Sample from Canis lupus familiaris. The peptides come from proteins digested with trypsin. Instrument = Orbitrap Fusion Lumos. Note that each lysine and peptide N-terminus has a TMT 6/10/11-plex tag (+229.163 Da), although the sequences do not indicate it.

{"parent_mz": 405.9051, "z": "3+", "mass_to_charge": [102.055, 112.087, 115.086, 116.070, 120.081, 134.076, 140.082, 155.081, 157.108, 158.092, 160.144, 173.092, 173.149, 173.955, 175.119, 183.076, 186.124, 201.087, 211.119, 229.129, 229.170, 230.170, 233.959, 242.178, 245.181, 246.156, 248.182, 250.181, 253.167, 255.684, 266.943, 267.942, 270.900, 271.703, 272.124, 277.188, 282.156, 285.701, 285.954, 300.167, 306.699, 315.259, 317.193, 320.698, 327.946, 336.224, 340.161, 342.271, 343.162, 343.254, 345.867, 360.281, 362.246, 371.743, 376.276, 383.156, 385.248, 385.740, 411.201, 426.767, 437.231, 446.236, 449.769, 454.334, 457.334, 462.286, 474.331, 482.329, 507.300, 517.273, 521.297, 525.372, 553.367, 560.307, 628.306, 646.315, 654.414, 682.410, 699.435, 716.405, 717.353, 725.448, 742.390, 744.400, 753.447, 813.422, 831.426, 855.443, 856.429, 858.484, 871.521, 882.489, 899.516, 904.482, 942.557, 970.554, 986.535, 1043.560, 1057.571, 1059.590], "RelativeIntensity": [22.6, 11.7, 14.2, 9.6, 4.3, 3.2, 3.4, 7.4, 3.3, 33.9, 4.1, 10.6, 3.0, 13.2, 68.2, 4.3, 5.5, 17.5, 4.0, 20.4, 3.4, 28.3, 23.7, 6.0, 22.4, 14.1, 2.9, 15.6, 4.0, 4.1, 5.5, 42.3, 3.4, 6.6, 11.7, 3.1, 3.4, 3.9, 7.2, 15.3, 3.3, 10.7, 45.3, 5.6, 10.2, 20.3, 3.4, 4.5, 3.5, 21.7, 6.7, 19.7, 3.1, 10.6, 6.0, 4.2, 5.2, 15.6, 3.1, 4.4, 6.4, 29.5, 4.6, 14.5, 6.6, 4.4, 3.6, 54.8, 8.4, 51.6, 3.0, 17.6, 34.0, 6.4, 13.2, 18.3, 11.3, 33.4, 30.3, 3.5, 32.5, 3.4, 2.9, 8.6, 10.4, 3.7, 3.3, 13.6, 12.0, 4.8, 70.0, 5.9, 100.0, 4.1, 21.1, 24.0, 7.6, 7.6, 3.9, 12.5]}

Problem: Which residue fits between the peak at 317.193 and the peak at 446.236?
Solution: Gap 129.043: glutamate (E), residue mass 129.043.

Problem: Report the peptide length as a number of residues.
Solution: Number of residues: 9.

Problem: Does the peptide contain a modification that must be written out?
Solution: Negative.

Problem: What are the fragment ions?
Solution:
  175.12 y1 +R
  246.16 y2 +A
  317.19 y3 +A
  446.24 y4 +E
  517.27 y5 +A
  646.32 y6 +E
  717.35 y7 +A
  437.23 y8^2+ +R
  343.25 b1 +L
  250.18 b2^2+ +R
  285.70 b3^2+ +A
  699.44 b4 +E
  385.74 b5^2+ +A
  899.52 b6 +E
  970.55 b7 +A
  521.30 b8^2+ +A
  157.11 y1-H2O
  158.09 y1-NH3
  229.13 y2-NH3
  300.17 y3-NH3
  628.31 y6-H2O
  855.44 y8-H2O
  856.43 y8-NH3
  482.33 b2-NH3
  553.37 b3-NH3
  277.19 b3-NH3^2+
  682.41 b4-NH3
  753.45 b5-NH3
  882.49 b6-NH3
  315.26 a1
  871.52 a6
  942.56 a7
  173.09 int AE-CO
  183.08 int AE-H2O
  201.09 int AE
  272.12 int AEA
  343.16 int AEAA
  102.06 imm. E
  112.09 imm. R-NH3
  230.17 cleaved tag

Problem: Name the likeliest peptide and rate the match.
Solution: LRAEAEAAR (confident, 99%)

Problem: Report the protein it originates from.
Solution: Plectin (PLEC, A0A8I3N0L9), residues 2158 to 2166.

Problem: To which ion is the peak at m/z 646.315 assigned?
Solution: Ion y6 is the peak at m/z 646.315: the last 6 residues (EAEAAR), charge 1+.

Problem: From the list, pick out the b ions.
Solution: b1, b2, b3, b4, b5, b6, b7 and b8.